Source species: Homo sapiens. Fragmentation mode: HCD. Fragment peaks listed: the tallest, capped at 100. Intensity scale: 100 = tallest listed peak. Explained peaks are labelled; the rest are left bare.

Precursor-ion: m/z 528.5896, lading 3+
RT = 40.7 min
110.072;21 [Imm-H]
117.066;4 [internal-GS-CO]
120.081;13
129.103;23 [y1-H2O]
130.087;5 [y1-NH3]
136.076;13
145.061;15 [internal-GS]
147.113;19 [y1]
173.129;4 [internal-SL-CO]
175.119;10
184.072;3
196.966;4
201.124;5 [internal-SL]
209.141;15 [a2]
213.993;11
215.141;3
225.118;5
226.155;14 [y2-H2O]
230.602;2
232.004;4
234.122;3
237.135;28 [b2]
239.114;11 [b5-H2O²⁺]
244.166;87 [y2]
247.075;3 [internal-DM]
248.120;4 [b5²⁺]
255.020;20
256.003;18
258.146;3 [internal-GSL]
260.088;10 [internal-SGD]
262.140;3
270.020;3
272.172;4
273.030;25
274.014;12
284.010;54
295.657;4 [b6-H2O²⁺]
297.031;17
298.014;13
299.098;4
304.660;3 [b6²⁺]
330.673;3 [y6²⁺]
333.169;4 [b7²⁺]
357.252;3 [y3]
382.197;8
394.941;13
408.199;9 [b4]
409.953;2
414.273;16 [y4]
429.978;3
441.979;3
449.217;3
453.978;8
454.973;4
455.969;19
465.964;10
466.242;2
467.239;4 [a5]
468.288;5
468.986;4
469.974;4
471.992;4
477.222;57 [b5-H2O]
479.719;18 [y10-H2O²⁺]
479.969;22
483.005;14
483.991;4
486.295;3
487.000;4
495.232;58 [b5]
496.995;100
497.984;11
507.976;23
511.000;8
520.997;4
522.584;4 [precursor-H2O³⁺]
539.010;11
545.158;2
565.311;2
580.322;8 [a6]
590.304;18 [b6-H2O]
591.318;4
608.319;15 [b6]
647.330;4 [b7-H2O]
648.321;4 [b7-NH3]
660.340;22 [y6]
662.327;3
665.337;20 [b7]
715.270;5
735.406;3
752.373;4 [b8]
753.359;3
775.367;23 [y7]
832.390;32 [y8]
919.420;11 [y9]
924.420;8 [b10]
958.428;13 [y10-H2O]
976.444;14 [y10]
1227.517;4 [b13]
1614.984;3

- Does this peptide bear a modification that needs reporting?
  No, none.

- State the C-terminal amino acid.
  K (lysine).

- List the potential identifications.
  HVNGSLGSGDMDGLPK
Certainty: firm

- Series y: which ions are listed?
  y1, y2, y3, y4, y6, y7, y8, y9 and y10.

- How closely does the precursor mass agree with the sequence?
  By calculation the m/z is 528.5876, which means an error of +3.8 ppm.

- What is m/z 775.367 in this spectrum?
  The signal at m/z 775.367 is annotated y7: the last 7 residues (DMDGLPK), charge 1+.

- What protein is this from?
  Single-stranded DNA-binding protein 4 (SSBP4, Q9BWG4), residues 325 to 340.